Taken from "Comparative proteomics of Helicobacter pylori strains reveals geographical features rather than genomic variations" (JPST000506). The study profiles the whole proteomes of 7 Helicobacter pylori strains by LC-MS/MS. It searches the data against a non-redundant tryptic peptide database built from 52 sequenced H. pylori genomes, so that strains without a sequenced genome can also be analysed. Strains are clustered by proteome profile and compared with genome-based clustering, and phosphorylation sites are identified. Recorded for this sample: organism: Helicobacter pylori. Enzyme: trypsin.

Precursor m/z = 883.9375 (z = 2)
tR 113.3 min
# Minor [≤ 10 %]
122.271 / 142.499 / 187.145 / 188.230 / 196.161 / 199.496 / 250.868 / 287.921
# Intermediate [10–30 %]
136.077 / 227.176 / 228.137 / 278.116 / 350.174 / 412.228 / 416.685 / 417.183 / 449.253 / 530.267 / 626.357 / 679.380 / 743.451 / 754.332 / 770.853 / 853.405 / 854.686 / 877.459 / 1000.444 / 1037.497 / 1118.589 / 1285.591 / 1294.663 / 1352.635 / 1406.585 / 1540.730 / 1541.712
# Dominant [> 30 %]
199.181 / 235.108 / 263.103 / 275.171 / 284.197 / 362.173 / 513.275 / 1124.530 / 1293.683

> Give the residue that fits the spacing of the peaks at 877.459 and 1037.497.
Observed difference: 160.038. Matching residue: cysteine (C) with carbamidomethylation. Residue mass: 160.031.

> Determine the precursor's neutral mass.
1765.860 Da, i.e. (m/z − 1.00728) × 2.

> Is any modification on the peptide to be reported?
Yes, modified as follows: carbamidomethylation on C8.

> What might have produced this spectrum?
ILGMDLSC[Carbamidomethyl]GGHLTHGAK (99%)

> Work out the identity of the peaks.
199.18 -> a2, 227.18 -> b2, 275.17 -> y3, 284.20 -> b3, 412.23 -> y4, 417.18 -> int LGMD, 513.28 -> y5, 530.27 -> b5, 626.36 -> y6, 770.85 -> y15^2+, 877.46 -> y9, 1037.50 -> y10, 1124.53 -> y11, 1352.64 -> y13, 1540.73 -> y15

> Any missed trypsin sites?
None.

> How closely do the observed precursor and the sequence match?
The error is 0.0 ppm relative to the theoretical m/z of 883.9375.